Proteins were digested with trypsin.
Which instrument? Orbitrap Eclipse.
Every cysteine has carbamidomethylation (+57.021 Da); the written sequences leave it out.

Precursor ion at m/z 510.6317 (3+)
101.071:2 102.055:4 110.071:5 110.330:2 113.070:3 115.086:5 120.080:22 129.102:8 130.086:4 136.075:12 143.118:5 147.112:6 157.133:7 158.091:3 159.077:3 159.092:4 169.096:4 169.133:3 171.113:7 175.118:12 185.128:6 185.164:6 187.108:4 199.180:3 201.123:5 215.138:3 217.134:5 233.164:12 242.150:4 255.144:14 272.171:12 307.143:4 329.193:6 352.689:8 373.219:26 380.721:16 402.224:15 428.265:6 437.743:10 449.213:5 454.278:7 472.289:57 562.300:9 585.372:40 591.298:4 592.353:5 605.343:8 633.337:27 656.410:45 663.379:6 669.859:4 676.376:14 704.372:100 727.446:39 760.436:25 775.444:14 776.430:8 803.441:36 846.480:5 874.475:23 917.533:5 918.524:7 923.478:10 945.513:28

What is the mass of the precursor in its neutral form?
The value is 1528.873 Da, the product of (m/z − 1.00728) and 3.

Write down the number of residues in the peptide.
It contains 14 residues.

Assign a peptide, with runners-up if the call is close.
#1 RYELAAVAALVTPR (0.99)

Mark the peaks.
imm(E) (102.055) | imm(Y) (136.075) | int(AV-28) (143.118) | int(LA-28) (157.133) | y1-17 (158.091) | int(AV) (171.113) | y1 (175.118) | int(LA) (185.128) | int(VT) (201.123) | int(AAV) (242.150) | y2-17 (255.144) | y2 (272.171) | b6^2+ (352.689) | y3 (373.219) | b7^2+ (402.224) | b8^2+ (437.743) | b3 (449.213) | y4-18 (454.278) | y4 (472.289) | b4 (562.300) | y5 (585.372) | a5 (605.343) | b5 (633.337) | y6 (656.410) | a6 (676.376) | b6 (704.372) | y7 (727.446) | a7 (775.444) | b7 (803.441) | a8 (846.480) | b8 (874.475) | b9 (945.513)

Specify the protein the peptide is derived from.
Protein kinase (TGME49_231070, S8F667), residues 272 to 285.

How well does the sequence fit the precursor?
Theoretical m/z = 510.6315, thus error = +0.5 ppm.

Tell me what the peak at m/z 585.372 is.
The m/z 585.372 peak is y5, meaning the last 5 residues (LVTPR), charge 1+.

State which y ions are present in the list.
y1, y2, y3, y4, y5, y6 and y7.